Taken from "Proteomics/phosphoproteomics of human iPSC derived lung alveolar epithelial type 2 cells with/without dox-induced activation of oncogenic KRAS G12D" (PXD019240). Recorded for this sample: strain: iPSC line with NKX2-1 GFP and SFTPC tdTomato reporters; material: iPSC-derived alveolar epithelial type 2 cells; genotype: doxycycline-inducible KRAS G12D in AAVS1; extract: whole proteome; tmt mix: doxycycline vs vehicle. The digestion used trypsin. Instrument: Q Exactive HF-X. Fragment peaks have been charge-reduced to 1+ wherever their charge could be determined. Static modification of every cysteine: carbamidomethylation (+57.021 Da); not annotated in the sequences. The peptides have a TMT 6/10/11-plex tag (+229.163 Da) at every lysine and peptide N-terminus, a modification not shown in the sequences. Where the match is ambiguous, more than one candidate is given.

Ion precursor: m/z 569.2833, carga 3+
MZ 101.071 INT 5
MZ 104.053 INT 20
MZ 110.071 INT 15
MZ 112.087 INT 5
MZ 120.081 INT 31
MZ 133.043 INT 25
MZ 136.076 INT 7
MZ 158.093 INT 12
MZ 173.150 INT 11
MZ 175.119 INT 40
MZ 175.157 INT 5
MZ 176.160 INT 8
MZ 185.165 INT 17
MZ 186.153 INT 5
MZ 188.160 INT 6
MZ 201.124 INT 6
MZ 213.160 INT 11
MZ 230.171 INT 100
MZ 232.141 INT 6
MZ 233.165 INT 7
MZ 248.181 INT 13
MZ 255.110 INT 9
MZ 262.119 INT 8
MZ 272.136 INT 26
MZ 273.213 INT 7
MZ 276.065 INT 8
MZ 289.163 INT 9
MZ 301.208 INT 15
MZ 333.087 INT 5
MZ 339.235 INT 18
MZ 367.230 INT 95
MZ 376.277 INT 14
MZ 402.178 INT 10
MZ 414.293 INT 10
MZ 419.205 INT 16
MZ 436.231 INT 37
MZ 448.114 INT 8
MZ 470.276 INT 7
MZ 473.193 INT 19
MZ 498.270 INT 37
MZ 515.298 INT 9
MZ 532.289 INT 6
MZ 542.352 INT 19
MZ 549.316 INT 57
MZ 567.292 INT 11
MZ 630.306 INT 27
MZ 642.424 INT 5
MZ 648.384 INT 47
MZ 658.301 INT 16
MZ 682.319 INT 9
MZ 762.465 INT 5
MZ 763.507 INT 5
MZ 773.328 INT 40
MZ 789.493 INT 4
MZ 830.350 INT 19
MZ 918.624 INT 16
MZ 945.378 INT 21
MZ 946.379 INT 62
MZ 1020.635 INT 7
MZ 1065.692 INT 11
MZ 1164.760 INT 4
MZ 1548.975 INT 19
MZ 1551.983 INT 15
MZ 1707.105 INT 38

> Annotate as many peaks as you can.
y1: 175.119
y2: 289.163
y3: 436.231
y4: 549.316
y5: 648.384
b1: 367.230
b2: 498.270
b3: 658.301
b4: 773.328
b5: 830.350
b6: 945.378
b6++: 473.193
y1-NH3: 158.093
y2-NH3: 272.136
y3-NH3: 419.205
y4-NH3: 532.289
a1: 339.235
a2: 470.276
a3: 630.306
internal-IV-CO: 185.165
internal-IV: 213.160
internal-FN: 262.119
internal-CD: 276.065
internal-CDG: 333.087
internal-CDGD: 448.114
M immonium: 104.053
H immonium: 110.071
R-NH3 immonium: 112.087
F immonium: 120.081
C(cam) immonium: 133.043
tag ion: 230.171

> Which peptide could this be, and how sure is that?
HMCDGDIVIFNR, 0.99

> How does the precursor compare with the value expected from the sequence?
The calculated m/z equals 569.2832; accordingly, the error equals +0.1 ppm.

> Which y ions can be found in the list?
y1, y2, y3, y4 and y5.

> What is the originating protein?
DNA-directed RNA polymerase II subunit RPB1 (POLR2A, P24928), residues 449 to 460.